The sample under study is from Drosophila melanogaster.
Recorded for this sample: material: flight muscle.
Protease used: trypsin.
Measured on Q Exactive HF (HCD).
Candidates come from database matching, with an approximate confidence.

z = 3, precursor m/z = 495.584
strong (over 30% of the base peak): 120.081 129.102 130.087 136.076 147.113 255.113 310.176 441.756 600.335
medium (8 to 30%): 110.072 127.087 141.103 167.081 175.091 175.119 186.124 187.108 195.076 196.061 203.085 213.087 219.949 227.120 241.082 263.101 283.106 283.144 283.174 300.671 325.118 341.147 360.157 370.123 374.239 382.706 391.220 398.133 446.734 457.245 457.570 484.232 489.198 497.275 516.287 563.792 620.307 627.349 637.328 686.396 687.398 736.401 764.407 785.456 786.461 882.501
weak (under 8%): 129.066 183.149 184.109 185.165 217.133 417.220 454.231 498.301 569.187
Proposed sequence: NPFDEPGKPENLK, probability 99%
Molecular formula: C66H101N17O22
Bond coverage: 8 of 12
Organism: Drosophila melanogaster
Precursor neutral mass: 1483.730 Da
Order taken from the database: D4-E5, G7-K8, P9-E10, N11-L12
Explained peaks:
ion	m/z
immonium F	120.081
y1-H2O	129.102
y1-NH3	130.087
y1	147.113
a2	184.109
b2-NH3	195.076
y5++	300.671
int. PEN	341.147
int. PFD	360.157
y3	374.239
y8++	441.756
int. PENL	454.231
y12+++	457.570
int. PFDE	489.198
y9-H2O++	497.275
y10++	563.792
y5	600.335
y11++	637.328
y7	785.456
y8	882.501